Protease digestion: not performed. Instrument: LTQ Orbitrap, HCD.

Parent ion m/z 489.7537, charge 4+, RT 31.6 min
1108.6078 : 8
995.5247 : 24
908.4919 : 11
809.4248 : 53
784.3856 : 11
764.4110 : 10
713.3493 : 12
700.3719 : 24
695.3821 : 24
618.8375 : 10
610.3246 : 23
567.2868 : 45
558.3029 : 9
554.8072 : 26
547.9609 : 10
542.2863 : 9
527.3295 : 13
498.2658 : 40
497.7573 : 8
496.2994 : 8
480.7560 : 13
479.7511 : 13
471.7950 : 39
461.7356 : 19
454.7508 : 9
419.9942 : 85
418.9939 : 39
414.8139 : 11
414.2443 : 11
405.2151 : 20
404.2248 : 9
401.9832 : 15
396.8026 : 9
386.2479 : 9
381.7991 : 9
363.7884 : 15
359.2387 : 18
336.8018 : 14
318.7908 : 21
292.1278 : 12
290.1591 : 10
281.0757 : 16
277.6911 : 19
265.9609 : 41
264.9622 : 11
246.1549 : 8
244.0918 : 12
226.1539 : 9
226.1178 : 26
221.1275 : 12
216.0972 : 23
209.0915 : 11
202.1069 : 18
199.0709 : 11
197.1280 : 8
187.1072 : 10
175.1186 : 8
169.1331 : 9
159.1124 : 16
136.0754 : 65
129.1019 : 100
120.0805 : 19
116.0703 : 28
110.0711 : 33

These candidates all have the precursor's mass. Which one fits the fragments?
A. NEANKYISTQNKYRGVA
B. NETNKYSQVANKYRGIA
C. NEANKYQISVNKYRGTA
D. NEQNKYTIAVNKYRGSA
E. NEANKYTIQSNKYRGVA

NEANKYQISVNKYRGTA (C). b and y ions matched in the spectrum: 6 for A, 1 for B, 16 for C, 1 for D and 6 for E.

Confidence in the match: firm
Peaks accounted for: imm(Y) 136.0754, a2 216.0972, b2 244.0918, y4 404.2248, y7 2+ 405.2151, y8 2+ 454.7508, y9 2+ 498.2658, y14 3+ 547.9609, y10 2+ 554.8072, y5 567.2868, y11-NH3 2+ 610.3246, y11 2+ 618.8375, y6 695.3821, y12 2+ 700.3719, y13 2+ 764.4110, y7 809.4248, y8 908.4919, y9 995.5247, y10 1108.6078
Probably co-isolated: DGTRKPVEEYANCHLAR, 4+, precursor 490.49. Ions: y1 175.1186, y2 246.1549, y3 359.2387, y4 496.2994, y6 713.3493, y7 784.3856